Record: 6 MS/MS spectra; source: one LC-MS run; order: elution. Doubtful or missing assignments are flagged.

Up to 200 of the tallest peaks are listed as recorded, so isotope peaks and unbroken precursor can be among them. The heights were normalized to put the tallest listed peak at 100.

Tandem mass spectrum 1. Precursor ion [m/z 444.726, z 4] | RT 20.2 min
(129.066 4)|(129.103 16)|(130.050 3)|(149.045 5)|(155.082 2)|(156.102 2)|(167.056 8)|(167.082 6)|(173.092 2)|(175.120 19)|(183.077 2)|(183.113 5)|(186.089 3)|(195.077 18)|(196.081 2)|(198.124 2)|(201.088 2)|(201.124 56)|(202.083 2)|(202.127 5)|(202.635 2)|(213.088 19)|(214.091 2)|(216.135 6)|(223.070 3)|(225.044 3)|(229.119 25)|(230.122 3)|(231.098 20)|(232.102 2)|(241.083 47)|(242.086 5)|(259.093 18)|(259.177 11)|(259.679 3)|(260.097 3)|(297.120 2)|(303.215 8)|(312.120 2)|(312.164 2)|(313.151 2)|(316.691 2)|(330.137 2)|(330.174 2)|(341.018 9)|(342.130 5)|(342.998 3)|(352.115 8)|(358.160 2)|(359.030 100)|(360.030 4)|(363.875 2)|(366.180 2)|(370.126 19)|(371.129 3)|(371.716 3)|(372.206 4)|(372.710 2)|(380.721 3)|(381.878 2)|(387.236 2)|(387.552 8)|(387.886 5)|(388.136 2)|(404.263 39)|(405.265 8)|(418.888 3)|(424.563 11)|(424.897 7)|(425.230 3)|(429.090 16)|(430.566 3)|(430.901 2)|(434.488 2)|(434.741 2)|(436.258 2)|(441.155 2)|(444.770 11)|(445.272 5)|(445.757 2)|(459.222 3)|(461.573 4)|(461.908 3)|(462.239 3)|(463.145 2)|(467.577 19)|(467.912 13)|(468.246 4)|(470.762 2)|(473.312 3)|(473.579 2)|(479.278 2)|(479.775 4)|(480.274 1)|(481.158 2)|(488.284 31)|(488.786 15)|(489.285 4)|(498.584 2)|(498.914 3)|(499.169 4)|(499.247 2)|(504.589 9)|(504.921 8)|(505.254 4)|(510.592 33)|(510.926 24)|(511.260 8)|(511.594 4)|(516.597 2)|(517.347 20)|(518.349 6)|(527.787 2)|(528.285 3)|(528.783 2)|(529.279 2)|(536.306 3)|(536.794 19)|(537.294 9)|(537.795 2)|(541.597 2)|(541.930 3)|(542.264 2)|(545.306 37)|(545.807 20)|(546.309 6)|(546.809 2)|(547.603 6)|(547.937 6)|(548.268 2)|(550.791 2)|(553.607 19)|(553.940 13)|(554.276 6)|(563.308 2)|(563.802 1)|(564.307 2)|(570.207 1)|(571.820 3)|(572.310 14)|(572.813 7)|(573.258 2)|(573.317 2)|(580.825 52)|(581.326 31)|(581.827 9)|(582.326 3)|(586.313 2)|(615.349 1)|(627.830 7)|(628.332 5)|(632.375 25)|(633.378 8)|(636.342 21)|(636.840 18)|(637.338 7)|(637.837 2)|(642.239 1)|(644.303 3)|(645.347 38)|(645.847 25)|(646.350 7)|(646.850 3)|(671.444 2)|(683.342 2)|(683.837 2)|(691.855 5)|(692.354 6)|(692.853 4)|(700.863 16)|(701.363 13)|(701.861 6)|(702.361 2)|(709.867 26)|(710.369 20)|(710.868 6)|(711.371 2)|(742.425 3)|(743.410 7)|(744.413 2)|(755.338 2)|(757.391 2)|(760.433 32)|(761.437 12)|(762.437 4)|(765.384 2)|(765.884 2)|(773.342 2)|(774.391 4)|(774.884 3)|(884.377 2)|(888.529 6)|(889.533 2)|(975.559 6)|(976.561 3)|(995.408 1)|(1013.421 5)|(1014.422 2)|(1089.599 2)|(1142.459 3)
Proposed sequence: VEEEEANSKQN(+0.98)ITKR (99%)
Explained intensity: 63%; Order taken from the database: V1-E2
Peak assignments:
- 173.092: internal EA-CO
- 175.120: y1
- 183.077: internal EA-H2O
- 186.089: internal AN
- 198.124: internal SK-H2O
- 201.088: internal EA
- 201.124: a2
- 202.083: internal NS
- 202.127: a2 isotope
- 202.635: y3^2+
- 216.135: internal SK
- 229.119: b2
- 230.122: b2 isotope
- 231.098: internal EE-CO
- 232.102: internal EE-CO isotope
- 241.083: internal EE-H2O
- 242.086: internal EE-H2O isotope
- 259.093: internal EE
- 259.177: y4^2+
- 259.679: y4^2+ isotope
- 260.097: internal EE isotope
- 303.215: y2
- 316.691: y5^2+
- 358.160: b3
- 363.875: y9^3+
- 370.126: internal EEE-H2O
- 371.129: internal EEE-H2O isotope
- 371.716: y6-H2O^2+
- 372.206: y6-NH3^2+
- 372.710: y6-NH3^2+ isotope
- 380.721: y6^2+
- 387.236: y3-NH3
- 387.552: y10^3+
- 387.886: y10^3+ isotope
- 388.136: internal EEE
- 404.263: y3
- 405.265: y3 isotope
- 430.566: y11^3+
- 430.901: y11^3+ isotope
- 436.258: y7-NH3^2+
- 459.222: internal SKQN(+0.98)
- 473.579: y12^3+
- 479.278: y8-H2O^2+
- 479.775: y8-NH3^2+
- 480.274: y8-NH3^2+ isotope
- 488.284: y8^2+
- 488.786: y8^2+ isotope
- 489.285: y8^2+ 2nd isotope
- 516.597: y13^3+
- 517.347: y4
- 518.349: y4 isotope
- 536.306: y9-H2O^2+
- 536.794: y9-NH3^2+
- 537.294: y9-NH3^2+ isotope
- 537.795: y9-NH3^2+ 2nd isotope
- 545.306: y9^2+
- 545.807: y9^2+ isotope
- 546.309: y9^2+ 2nd isotope
- 546.809: y9^2+ 3rd isotope
- 571.820: y10-H2O^2+
- 572.310: y10-NH3^2+
- 572.813: y10-NH3^2+ isotope
- 573.317: y10-NH3^2+ 2nd isotope
- 580.825: y10^2+
- 581.326: y10^2+ isotope
- 581.827: y10^2+ 2nd isotope
- 582.326: y10^2+ 3rd isotope
- 615.349: y5-NH3
- 632.375: y5
- 633.378: y5 isotope
- 636.342: y11-H2O^2+
- 636.840: y11-H2O^2+ isotope
- 637.338: y11-H2O^2+ 2nd isotope
- 637.837: y11-H2O^2+ 3rd isotope
- 645.347: y11^2+
- 645.847: y11^2+ isotope
- 646.350: y11^2+ 2nd isotope
- 646.850: y11^2+ 3rd isotope
- 700.863: y12-H2O^2+
- 701.363: y12-H2O^2+ isotope
- 701.861: y12-H2O^2+ 2nd isotope
- 702.361: y12-H2O^2+ 3rd isotope
- 709.867: y12^2+
- 710.369: y12^2+ isotope
- 710.868: y12^2+ 2nd isotope
- 711.371: y12^2+ 3rd isotope
- 742.425: y6-H2O
- 743.410: y6-NH3
- 744.413: y6-NH3 isotope
- 760.433: y6
- 761.437: y6 isotope
- 762.437: y6 2nd isotope
- 765.384: y13-H2O^2+
- 765.884: y13-H2O^2+ isotope
- 774.391: y13^2+
- 888.529: y7
- 889.533: y7 isotope
- 975.559: y8
- 976.561: y8 isotope
- 1089.599: y9

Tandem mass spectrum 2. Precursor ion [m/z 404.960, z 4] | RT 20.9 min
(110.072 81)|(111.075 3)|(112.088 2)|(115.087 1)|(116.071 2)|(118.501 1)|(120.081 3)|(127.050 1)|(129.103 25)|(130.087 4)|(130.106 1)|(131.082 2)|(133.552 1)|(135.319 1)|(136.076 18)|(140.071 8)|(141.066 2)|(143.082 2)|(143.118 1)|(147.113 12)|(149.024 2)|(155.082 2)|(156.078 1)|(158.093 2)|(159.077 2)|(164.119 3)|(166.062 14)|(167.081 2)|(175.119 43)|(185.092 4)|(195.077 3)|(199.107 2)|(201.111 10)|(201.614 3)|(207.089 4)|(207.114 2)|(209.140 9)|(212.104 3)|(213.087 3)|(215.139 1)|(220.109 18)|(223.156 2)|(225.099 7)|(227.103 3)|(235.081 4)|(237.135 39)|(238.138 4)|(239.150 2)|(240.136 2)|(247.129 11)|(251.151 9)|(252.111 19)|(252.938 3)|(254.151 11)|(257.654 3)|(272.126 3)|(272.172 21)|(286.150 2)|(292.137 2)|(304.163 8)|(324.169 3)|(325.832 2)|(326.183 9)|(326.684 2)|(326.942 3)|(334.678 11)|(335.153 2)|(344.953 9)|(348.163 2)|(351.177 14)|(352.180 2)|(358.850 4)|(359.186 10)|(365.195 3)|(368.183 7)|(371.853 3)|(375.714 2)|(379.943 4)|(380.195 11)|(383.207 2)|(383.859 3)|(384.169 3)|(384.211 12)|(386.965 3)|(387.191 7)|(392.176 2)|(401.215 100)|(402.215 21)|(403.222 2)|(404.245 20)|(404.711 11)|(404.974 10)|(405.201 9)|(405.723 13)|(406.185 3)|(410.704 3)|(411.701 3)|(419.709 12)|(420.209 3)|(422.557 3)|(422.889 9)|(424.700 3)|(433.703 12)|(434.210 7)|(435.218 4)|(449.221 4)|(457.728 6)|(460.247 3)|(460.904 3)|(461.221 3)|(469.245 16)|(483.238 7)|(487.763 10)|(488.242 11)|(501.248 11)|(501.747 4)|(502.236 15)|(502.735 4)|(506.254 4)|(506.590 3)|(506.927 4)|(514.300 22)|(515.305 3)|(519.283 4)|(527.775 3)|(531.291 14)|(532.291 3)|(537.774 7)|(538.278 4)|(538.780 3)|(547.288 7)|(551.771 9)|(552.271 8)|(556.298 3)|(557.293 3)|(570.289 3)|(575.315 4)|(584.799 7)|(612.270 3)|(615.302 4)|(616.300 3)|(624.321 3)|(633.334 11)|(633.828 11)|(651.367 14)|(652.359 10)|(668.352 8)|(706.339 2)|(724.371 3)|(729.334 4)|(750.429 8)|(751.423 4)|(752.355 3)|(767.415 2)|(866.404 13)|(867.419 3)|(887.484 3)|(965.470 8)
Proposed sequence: VHNPGHSHVHLPER isolated at M+1 (90%)
Explained intensity: 55%; Order taken from the database: none
Peak assignments:
- 110.072: Imm-H
- 111.075: Imm-H isotope
- 112.088: Imm-R-NH3
- 155.082: internal PG
- 158.093: y1-NH3
- 175.119: y1
- 199.107: internal PE-CO
- 201.111: y3^2+
- 201.614: y3^2+ isotope
- 207.089: internal HS-H2O
- 209.140: a2
- 212.104: internal NP
- 223.156: internal HL-CO
- 225.099: internal HS
- 227.103: internal PE
- 237.135: b2
- 238.138: b2 isotope
- 251.151: internal HL
- 252.111: internal HN
- 257.654: y4^2+
- 286.150: y2-H2O
- 304.163: y2
- 324.169: internal SHV
- 326.183: y5^2+
- 326.684: y5^2+ isotope
- 351.177: b3
- 352.180: b3 isotope
- 368.183: b10^3+
- 375.714: y6^2+
- 379.943: y13^4+
- 380.195: y13^4+ isotope
- 383.207: y3-H2O
- 401.215: y3
- 402.215: y3 isotope
- 403.222: y3 2nd isotope
- 404.711: precursor^4+
- 406.185: internal HNPG
- 422.557: y11^3+
- 422.889: y11^3+ isotope
- 424.700: b8-H2O^2+
- 433.703: b8^2+
- 434.210: b8^2+ isotope
- 483.238: b9^2+
- 487.763: y8^2+
- 506.254: y13^3+
- 506.590: y13^3+ isotope
- 506.927: y13^3+ 2nd isotope
- 514.300: y4
- 515.305: y4 isotope
- 547.288: y9-H2O^2+
- 551.771: b10^2+
- 552.271: b10^2+ isotope
- 556.298: y9^2+
- 584.799: y10^2+
- 615.302: internal PGHSHV
- 616.300: internal PGHSHV isotope
- 624.321: y11-H2O^2+
- 633.334: y11^2+
- 651.367: y5
- 729.334: b7
- 750.429: y6
- 866.404: b8
- 887.484: y7
- 965.470: b9

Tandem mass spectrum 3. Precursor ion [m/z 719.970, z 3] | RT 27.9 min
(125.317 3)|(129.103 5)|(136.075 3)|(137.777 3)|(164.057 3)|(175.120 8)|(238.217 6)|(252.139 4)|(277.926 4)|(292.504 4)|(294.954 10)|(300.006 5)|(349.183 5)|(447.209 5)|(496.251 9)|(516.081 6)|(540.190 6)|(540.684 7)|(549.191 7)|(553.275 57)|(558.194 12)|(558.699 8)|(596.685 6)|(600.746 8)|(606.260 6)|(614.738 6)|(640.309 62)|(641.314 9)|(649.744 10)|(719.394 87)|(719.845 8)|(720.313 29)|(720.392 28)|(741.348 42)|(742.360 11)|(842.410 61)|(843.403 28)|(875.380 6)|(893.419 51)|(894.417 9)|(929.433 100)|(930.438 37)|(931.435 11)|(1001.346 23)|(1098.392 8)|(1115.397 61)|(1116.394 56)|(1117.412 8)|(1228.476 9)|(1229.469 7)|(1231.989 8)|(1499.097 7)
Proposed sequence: DSTSQHDDDNISTTSGFSSR isolated at M+1 (90%)
Explained intensity: 62%; Order taken from the database: D1-D9
Peak assignments:
- 175.120: y1
- 349.183: y3
- 496.251: y4
- 549.191: b10-H2O^2+
- 553.275: y5
- 558.194: b10^2+
- 558.699: b10^2+ isotope
- 614.738: b11^2+
- 640.309: y6
- 641.314: y6 isotope
- 649.744: b12-NH3^2+
- 741.348: y7
- 842.410: y8
- 875.380: y16-NH3^2+
- 929.433: y9
- 930.438: y9 isotope
- 931.435: y9 2nd isotope
- 1001.346: b9
- 1115.397: b10
- 1116.394: b10 isotope
- 1228.476: b11
- 1229.469: b11 isotope

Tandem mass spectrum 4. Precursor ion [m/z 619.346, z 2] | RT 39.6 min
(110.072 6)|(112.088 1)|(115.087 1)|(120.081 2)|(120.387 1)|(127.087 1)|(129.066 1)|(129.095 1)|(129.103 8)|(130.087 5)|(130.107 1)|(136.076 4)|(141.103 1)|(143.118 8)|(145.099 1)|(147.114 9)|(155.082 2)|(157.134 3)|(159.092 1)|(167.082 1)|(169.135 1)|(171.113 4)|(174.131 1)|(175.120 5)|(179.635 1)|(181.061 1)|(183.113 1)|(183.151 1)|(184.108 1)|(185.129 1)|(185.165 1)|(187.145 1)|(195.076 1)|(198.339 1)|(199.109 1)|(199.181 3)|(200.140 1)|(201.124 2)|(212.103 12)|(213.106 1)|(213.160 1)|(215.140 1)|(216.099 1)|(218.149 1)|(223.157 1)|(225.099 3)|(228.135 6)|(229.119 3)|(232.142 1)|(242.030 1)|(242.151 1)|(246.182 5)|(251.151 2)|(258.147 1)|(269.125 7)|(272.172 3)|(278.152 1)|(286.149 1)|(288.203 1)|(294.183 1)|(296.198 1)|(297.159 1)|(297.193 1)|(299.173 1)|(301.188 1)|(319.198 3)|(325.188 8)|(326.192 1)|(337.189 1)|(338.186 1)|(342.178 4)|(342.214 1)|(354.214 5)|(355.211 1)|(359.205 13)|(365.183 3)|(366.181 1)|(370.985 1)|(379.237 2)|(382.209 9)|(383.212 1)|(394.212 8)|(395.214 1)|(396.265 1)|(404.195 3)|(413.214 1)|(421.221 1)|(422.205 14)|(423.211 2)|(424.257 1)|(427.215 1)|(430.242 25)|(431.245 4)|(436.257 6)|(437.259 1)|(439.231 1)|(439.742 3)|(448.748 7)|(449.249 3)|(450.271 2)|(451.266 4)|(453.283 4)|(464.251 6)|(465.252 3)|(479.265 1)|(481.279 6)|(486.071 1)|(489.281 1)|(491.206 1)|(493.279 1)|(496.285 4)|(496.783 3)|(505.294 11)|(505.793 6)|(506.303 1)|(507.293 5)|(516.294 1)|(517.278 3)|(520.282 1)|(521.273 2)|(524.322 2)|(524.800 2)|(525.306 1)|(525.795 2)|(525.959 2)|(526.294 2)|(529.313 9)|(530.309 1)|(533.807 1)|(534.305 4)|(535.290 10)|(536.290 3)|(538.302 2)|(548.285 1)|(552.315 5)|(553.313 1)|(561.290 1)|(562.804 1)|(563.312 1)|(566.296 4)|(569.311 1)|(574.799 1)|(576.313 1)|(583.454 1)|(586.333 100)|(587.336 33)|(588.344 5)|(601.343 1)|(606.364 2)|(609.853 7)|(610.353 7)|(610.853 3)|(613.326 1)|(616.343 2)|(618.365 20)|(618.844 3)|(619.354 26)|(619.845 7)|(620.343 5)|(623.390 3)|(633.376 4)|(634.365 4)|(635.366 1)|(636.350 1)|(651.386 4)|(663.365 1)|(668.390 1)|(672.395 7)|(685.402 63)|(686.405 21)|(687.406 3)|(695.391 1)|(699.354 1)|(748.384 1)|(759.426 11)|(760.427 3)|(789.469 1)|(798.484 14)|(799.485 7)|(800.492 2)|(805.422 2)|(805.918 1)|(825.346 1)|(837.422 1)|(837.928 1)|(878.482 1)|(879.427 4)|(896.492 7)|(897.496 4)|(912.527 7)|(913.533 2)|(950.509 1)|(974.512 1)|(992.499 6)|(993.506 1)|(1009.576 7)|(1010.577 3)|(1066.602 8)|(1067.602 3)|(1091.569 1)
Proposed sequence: GLGPNLVGVAPSR isolated at M+1 (90%)
Explained intensity: 62%; Order taken from the database: G1-L2, P11-S12
Peak assignments:
- 112.088: Imm-R-NH3
- 127.087: internal GP-CO
- 143.118: a2
- 155.082: internal GP
- 171.113: b2
- 175.120: y1
- 184.108: internal PN-CO
- 185.165: internal LV-CO
- 200.140: a3
- 212.103: internal PN
- 213.106: internal PN isotope
- 213.160: internal LV
- 228.135: b3
- 269.125: internal GPN
- 297.193: a4
- 325.188: b4
- 326.192: b4 isotope
- 342.178: y3-NH3
- 359.205: y3
- 382.209: internal LGPN
- 383.212: internal LGPN isotope
- 413.214: y4-NH3
- 421.221: b5-H2O
- 422.205: b5-NH3
- 423.211: b5-NH3 isotope
- 424.257: internal PNLV
- 430.242: y4
- 431.245: y4 isotope
- 439.231: b5
- 481.279: internal PNLVG
- 496.285: y10-H2O^2+
- 496.783: y10-H2O^2+ isotope
- 505.294: y10^2+
- 505.793: y10^2+ isotope
- 524.322: a6
- 524.800: y11-H2O^2+
- 525.306: y11-H2O^2+ isotope
- 529.313: y5
- 533.807: y11^2+
- 534.305: b6-H2O
- 535.290: b6-NH3
- 536.290: b6-NH3 isotope
- 552.315: b6
- 553.313: b6 isotope
- 569.311: y6-NH3
- 586.333: y6
- 587.336: y6 isotope
- 588.344: y6 2nd isotope
- 609.853: precursor-H2O^2+
- 610.353: precursor-H2O^2+ isotope
- 610.853: precursor-H2O^2+ 2nd isotope
- 623.390: a7
- 633.376: b7-H2O
- 634.365: b7-NH3
- 635.366: b7-NH3 isotope
- 651.386: b7
- 685.402: y7
- 686.405: y7 isotope
- 687.406: y7 2nd isotope
- 789.469: b9-H2O
- 798.484: y8
- 799.485: y8 isotope
- 800.492: y8 2nd isotope
- 912.527: y9
- 913.533: y9 isotope
- 1009.576: y10
- 1010.577: y10 isotope
- 1066.602: y11
- 1067.602: y11 isotope

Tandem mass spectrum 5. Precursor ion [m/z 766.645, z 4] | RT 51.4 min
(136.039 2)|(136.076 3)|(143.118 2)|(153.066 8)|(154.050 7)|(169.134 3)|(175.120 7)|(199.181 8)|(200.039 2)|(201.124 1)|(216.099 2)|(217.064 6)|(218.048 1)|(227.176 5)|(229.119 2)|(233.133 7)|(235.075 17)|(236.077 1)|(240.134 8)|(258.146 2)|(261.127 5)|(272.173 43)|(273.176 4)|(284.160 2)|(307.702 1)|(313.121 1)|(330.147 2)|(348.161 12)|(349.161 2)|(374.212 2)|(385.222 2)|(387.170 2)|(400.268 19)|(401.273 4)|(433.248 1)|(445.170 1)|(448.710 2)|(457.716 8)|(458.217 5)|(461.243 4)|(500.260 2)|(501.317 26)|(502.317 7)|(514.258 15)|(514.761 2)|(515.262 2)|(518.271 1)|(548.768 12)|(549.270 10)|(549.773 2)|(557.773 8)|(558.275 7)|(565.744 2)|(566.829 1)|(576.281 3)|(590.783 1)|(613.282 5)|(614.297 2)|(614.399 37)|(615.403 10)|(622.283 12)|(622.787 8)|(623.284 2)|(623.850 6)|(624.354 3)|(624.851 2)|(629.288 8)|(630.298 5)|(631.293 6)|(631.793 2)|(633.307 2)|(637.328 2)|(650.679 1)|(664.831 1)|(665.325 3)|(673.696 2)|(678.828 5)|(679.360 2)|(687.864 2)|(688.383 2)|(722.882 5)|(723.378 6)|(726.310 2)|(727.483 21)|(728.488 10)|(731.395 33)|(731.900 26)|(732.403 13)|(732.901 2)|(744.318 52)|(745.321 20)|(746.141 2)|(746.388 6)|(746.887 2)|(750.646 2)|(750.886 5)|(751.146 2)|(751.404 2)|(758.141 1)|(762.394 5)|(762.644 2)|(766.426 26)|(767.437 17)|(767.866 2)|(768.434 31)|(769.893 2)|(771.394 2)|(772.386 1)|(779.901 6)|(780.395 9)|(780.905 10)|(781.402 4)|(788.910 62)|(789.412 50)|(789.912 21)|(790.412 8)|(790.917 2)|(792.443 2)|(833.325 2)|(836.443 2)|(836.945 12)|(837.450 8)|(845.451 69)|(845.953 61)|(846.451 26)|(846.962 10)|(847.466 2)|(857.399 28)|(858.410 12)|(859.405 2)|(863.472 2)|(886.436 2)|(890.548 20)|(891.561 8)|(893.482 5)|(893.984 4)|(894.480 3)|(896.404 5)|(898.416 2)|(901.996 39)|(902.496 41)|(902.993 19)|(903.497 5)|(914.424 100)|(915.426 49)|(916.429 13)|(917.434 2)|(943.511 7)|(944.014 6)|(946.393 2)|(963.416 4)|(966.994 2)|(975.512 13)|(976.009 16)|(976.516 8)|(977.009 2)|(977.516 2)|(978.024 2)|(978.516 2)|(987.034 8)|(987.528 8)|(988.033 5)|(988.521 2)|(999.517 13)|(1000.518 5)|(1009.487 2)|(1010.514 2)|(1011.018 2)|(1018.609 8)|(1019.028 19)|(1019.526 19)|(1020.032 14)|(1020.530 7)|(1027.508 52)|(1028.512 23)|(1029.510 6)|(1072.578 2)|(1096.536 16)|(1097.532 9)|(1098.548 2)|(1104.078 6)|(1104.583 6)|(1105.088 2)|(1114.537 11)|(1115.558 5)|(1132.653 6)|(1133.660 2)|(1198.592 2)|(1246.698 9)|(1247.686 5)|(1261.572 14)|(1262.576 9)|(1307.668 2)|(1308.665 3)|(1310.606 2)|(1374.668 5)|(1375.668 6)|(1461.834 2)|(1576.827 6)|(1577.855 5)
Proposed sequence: REVEDDLGLSM(+15.99)LIDSQNNQYILTKPR (99%)
Explained intensity: 86%; Order taken from the database: R1-V3, S15-Q16
Peak assignments:
- 136.076: Imm-Y
- 175.120: y1
- 199.181: internal LI-CO
- 201.124: internal LS
- 216.099: internal SQ
- 217.064: internal SM(+15.99)-H2O
- 227.176: internal LI
- 229.119: internal EV
- 233.133: internal M(+15.99)L-CO
- 235.075: internal SM(+15.99)
- 236.077: internal SM(+15.99) isotope
- 240.134: internal GLS-H2O
- 258.146: internal GLS
- 261.127: internal M(+15.99)L
- 272.173: y2
- 273.176: y2 isotope
- 307.702: y5^2+
- 330.147: internal LSM(+15.99)-H2O
- 348.161: internal LSM(+15.99)
- 349.161: internal LSM(+15.99) isotope
- 374.212: internal M(+15.99)LI
- 385.222: b3
- 400.268: y3
- 401.273: y3 isotope
- 445.170: internal DSQN
- 448.710: b8-H2O^2+
- 457.716: b8^2+
- 458.217: b8^2+ isotope
- 461.243: internal LSM(+15.99)L
- 501.317: y4
- 502.317: y4 isotope
- 514.258: b4
- 515.262: b4 isotope
- 548.768: b10-H2O^2+
- 549.270: b10-H2O^2+ isotope
- 549.773: b10-H2O^2+ 2nd isotope
- 557.773: b10^2+
- 558.275: b10^2+ isotope
- 566.829: y9^2+
- 614.399: y5
- 615.403: y5 isotope
- 622.283: b11-H2O^2+
- 622.787: b11-H2O^2+ isotope
- 623.284: b11-H2O^2+ 2nd isotope
- 623.850: y10^2+
- 624.354: y10^2+ isotope
- 624.851: y10^2+ 2nd isotope
- 629.288: b5
- 630.298: b5 isotope
- 631.293: b11^2+
- 631.793: b11^2+ isotope
- 650.679: y16^3+
- 678.828: b12-H2O^2+
- 679.360: y11-NH3^2+
- 722.882: y12-NH3^2+
- 723.378: y12-NH3^2+ isotope
- 726.310: b6-H2O
- 727.483: y6
- 728.488: y6 isotope
- 731.395: y12^2+
- 731.900: y12^2+ isotope
- 732.403: y12^2+ 2nd isotope
- 732.901: y12^2+ 3rd isotope
- 744.318: b6
- 745.321: b6 isotope
- 750.646: precursor-CH4SO^4+
- 762.394: precursor-NH3^4+
- 762.644: precursor-NH3^4+ isotope
- 779.901: y13-H2O^2+
- 780.395: y13-NH3^2+
- 788.910: y13^2+
- 789.412: y13^2+ isotope
- 789.912: y13^2+ 2nd isotope
- 790.412: y13^2+ 3rd isotope
- 836.443: y14-H2O^2+
- 836.945: y14-NH3^2+
- 837.450: y14-NH3^2+ isotope
- 845.451: y14^2+
- 845.953: y14^2+ isotope
- 846.451: y14^2+ 2nd isotope
- 857.399: b7
- 858.410: b7 isotope
- 890.548: y7
- 893.482: y15-NH3^2+
- 893.984: y15-NH3^2+ isotope
- 894.480: y15-NH3^2+ 2nd isotope
- 896.404: b8-H2O
- 901.996: y15^2+
- 902.496: y15^2+ isotope
- 902.993: y15^2+ 2nd isotope
- 903.497: y15^2+ 3rd isotope
- 914.424: b8
- 915.426: b8 isotope
- 916.429: b8 2nd isotope
- 917.434: b8 3rd isotope
- 943.511: y16-CH4SO^2+
- 944.014: y16-CH4SO^2+ isotope
- 966.994: y16-NH3^2+
- 975.512: y16^2+
- 976.009: y16^2+ isotope
- 976.516: y16^2+ 2nd isotope
- 987.034: y17-CH4SO^2+
- 987.528: y17-CH4SO^2+ isotope
- 988.033: y17-CH4SO^2+ 2nd isotope
- 999.517: a9
- 1000.518: a9 isotope
- 1010.514: y17-NH3^2+
- 1011.018: y17-NH3^2+ isotope
- 1018.609: y8
- 1019.028: y17^2+
- 1019.526: y17^2+ isotope
- 1020.032: y17^2+ 2nd isotope
- 1020.530: y17^2+ 3rd isotope
- 1027.508: b9
- 1028.512: b9 isotope
- 1029.510: b9 2nd isotope
- 1096.536: b10-H2O
- 1097.532: b10-H2O isotope
- 1104.078: y19^2+
- 1104.583: y19^2+ isotope
- 1105.088: y19^2+ 2nd isotope
- 1114.537: b10
- 1132.653: y9
- 1133.660: y9 isotope
- 1246.698: y10
- 1261.572: b11
- 1262.576: b11 isotope
- 1374.668: b12
- 1375.668: b12 isotope
- 1576.827: y13

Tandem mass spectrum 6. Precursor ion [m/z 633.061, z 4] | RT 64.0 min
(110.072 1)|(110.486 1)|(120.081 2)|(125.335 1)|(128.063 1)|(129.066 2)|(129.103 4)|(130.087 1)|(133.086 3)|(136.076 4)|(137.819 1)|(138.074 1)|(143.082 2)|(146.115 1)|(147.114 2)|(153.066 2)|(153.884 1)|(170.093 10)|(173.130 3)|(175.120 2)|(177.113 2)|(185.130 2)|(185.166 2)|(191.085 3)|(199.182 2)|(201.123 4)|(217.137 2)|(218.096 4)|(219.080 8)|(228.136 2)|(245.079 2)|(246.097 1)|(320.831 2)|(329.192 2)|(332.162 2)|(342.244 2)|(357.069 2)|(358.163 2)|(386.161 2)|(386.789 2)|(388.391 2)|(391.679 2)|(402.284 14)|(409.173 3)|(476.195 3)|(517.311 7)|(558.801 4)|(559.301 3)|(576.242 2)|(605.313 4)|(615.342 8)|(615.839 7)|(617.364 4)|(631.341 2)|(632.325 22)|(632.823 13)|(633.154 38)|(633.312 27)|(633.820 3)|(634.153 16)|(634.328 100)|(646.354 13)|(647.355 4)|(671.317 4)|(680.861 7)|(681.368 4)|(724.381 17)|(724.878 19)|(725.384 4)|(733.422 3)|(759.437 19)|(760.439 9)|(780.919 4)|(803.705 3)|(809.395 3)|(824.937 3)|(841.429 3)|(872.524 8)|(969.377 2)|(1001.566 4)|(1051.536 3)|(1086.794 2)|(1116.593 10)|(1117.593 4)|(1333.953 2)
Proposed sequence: NMQHQN(+0.98)QSLSMLDEILEDVRK (30%); N(+0.98)MQHQNQSLSMLDEILEDVRK (20%); NMQHQNQ(+0.98)SLSMLDEILEDVRK (15%); NMQHQ(+0.98)NQSLSMLDEILEDVRK (15%); another sequence or form (20%)
The site of the modification is ambiguous.
Peak assignments for the first candidate:
- 110.072: Imm-H
- 129.103: y1-H2O
- 130.087: y1-NH3
- 147.114: y1
- 173.130: internal SL-CO
- 191.085: internal SM-CO
- 201.123: internal SL
- 218.096: a2
- 219.080: internal SM
- 245.079: internal DE
- 358.163: internal LDE
- 402.284: y3
- 476.195: b8-H2O^2+
- 517.311: y4
- 558.801: y9^2+
- 559.301: y9^2+ isotope
- 615.342: y10^2+
- 615.839: y10^2+ isotope
- 646.354: y5
- 647.355: y5 isotope
- 680.861: y11^2+
- 681.368: y11^2+ isotope
- 724.381: y12^2+
- 724.878: y12^2+ isotope
- 725.384: y12^2+ 2nd isotope
- 759.437: y6
- 760.439: y6 isotope
- 780.919: y13^2+
- 872.524: y7
- 1001.566: y8
- 1116.593: y9
- 1117.593: y9 isotope

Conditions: Sample species: Homo sapiens. Enzyme used for proteolysis: trypsin. MS/MS fragmentation: HCD.